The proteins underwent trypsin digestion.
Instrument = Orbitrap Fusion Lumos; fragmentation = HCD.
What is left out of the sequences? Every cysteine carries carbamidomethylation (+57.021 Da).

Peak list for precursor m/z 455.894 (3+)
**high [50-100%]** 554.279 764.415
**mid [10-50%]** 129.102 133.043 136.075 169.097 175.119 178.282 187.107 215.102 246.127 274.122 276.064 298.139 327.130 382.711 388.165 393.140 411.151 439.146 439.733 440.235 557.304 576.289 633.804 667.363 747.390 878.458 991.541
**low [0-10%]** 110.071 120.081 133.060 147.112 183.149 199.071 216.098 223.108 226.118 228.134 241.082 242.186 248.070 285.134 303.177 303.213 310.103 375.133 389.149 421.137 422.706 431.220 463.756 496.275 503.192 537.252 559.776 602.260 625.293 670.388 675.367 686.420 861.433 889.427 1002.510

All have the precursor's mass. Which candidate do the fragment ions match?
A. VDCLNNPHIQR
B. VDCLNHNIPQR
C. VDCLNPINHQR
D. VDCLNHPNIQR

Final answer: C, VDCLNPINHQR. Matches (b and y ions) = 13 for A, 13 for B, 16 for C and 13 for D.

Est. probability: 0.99
Interpreted peaks: 110.071 (imm(H)), 133.043 (imm(C(cam))), 175.119 (y1), 187.107 (a2), 215.102 (b2), 228.134 (int LN), 246.127 (int CL-CO), 248.070 (int DC-CO), 274.122 (int CL), 276.064 (int DC), 303.177 (y2), 375.133 (b3), 382.711 (y6(2+)), 388.165 (int CLN), 389.149 (int DCL), 431.220 (y7-NH3(2+)), 439.733 (y7(2+)), 440.235 (y3), 496.275 (y8(2+)), 503.192 (int DCLN), 537.252 (y4-NH3), 554.279 (y4), 576.289 (y9(2+)), 602.260 (b5), 625.293 (y10-NH3(2+)), 633.804 (y10(2+)), 667.363 (y5), 747.390 (y6-NH3), 764.415 (y6), 861.433 (y7-NH3), 878.458 (y7), 991.541 (y8)